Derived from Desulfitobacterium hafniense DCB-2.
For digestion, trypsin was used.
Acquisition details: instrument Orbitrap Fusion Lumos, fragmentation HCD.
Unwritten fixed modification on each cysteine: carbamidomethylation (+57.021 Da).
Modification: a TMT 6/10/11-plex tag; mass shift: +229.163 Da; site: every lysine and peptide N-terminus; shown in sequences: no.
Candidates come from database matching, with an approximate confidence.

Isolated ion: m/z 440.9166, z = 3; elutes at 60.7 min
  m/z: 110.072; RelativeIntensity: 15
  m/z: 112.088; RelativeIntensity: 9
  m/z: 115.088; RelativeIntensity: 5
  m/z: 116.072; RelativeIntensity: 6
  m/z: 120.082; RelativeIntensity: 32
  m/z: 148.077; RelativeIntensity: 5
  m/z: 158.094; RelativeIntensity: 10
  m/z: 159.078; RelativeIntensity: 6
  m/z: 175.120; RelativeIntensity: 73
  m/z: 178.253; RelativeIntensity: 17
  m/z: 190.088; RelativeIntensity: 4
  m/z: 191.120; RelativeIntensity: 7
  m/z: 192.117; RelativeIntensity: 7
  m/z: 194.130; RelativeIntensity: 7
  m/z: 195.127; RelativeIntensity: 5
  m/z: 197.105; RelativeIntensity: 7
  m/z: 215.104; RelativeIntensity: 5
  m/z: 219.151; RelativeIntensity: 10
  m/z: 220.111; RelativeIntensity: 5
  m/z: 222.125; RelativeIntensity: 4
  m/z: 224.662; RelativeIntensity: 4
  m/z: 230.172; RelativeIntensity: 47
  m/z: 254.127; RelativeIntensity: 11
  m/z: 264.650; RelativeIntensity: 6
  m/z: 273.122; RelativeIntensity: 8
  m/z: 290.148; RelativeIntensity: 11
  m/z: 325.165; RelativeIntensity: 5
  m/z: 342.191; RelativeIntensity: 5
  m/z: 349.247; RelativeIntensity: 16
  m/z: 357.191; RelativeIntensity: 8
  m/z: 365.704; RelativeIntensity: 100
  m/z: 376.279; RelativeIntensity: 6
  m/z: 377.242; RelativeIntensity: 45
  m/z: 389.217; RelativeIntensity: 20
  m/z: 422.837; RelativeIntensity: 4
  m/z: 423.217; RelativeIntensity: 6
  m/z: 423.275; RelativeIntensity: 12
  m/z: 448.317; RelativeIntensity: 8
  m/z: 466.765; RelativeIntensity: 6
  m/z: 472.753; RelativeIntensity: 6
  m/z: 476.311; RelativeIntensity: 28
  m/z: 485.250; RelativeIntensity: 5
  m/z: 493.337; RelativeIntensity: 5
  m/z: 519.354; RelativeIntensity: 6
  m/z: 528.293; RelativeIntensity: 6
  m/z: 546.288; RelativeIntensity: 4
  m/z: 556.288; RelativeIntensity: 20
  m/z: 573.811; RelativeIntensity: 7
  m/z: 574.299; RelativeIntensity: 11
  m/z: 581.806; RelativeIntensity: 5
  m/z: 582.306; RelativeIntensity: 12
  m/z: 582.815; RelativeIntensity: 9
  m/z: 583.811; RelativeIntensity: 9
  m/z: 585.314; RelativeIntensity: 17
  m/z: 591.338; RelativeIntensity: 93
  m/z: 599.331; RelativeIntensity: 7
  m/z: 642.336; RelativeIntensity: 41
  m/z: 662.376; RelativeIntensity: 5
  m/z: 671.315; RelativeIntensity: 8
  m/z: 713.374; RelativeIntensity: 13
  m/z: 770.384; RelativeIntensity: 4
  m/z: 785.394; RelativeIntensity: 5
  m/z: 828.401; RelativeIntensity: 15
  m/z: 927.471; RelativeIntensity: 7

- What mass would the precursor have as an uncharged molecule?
  It is 1319.728 Da, since (m/z − 1.00728) × 3 gives that value.

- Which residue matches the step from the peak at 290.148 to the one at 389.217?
  gap=99.069; residue=valine (V); residue mass=99.068

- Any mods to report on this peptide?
  No modification to report.

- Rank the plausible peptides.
  FVDAGGRVDR
Certainty: 99%

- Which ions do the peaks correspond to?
  175.120 is y_1+, 290.148 is y_2+, 389.217 is y_3+, 365.704 is y_7++, 423.217 is y_8++, 472.753 is y_9++, 377.242 is b_1+, 476.311 is b_2+, 591.338 is b_3+, 662.376 is b_4+, 466.765 is b_7++, 573.811 is b_9++, 158.094 is y_1-NH3+, 273.122 is y_2-NH3+, 528.293 is y_4-NH3+, 264.650 is y_4-NH3++, 585.314 is y_5-NH3+, 642.336 is y_6-NH3+, 713.374 is y_7-NH3+, 357.191 is y_7-NH3++, 828.401 is y_8-NH3+, 927.471 is y_9-NH3+, 349.247 is a_1+, 448.317 is a_2+, 215.104 is int(VD), 342.191 is int(AGGR), 112.088 is imm(R-NH3), 120.082 is imm(F), 230.172 is tag ion

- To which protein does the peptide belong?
  Large ribosomal subunit protein bL31 (rpmE, B8FZ78), residues 49 to 58.

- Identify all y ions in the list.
  y1, y2, y3, y7, y8 and y9.

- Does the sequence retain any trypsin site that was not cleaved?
  The number of missed sites is 1: after R7.

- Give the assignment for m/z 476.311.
  m/z 476.311 is assigned as b_2+, that is, the first 2 residues (FV), charge 1+.